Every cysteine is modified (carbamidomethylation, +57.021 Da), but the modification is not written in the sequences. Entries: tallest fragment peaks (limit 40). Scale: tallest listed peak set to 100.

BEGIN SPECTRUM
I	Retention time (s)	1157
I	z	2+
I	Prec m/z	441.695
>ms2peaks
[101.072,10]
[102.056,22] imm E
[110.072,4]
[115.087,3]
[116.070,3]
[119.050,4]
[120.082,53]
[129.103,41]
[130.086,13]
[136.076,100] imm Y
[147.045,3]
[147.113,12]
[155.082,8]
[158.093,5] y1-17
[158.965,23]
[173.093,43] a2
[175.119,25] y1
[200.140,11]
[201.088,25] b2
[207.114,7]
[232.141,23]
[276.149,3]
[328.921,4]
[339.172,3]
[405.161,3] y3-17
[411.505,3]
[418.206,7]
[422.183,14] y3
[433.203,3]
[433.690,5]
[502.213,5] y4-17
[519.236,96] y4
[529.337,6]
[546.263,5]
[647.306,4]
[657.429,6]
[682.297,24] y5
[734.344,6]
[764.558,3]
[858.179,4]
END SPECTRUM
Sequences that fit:
* AEYPSCR: very likely
Modifications: only the fixed ones; Calculated monoisotopic mass: 881.3702 Da; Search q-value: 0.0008; Observed mass: 881.375 Da

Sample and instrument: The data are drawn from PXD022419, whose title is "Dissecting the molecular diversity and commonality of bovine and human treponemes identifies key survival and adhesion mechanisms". The sample: material: cell pellet. Proteolysis: trypsin. MS used: Q Exactive.